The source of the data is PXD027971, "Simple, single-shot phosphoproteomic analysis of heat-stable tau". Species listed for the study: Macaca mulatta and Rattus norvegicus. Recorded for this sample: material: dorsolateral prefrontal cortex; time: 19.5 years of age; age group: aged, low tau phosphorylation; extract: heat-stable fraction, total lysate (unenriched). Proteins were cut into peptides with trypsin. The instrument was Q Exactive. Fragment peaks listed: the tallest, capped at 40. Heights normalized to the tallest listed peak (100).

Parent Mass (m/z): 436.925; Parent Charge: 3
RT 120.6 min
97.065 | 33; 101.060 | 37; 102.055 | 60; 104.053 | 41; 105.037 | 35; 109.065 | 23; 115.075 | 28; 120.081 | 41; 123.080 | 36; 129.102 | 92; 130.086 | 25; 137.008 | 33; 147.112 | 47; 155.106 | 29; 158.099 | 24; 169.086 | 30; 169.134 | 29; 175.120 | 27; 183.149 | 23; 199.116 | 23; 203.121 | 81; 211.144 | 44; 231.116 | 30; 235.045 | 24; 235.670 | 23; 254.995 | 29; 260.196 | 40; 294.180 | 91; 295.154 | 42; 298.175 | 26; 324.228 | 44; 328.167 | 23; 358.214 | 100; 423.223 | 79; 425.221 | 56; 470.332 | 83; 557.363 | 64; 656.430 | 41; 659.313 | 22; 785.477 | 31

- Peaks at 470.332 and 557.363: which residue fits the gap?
  Peak-to-peak difference 87.031; matches serine (S), residue mass 87.032.

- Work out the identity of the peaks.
  102.06 (imm. E), 104.05 (imm. M), 129.10 (y1-H2O+), 130.09 (y1-NH3+), 147.11 (y1+), 203.12 (a2+), 231.12 (b2+), 235.67 (y4++), 260.20 (y2+), 294.18 (internal VPP), 298.18 (internal SPL), 324.23 (internal PLI), 328.17 (b3+), 423.22 (internal PPVE), 425.22 (b4+), 470.33 (y4+), 557.36 (y5+), 656.43 (y6+), 785.48 (y7+)

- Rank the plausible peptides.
  MVPPVEVSPLIK (prob. 0.99)

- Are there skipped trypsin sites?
  Zero missed sites.

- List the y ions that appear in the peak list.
  y1, y2, y4, y5, y6 and y7.

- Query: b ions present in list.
  b2, b3 and b4.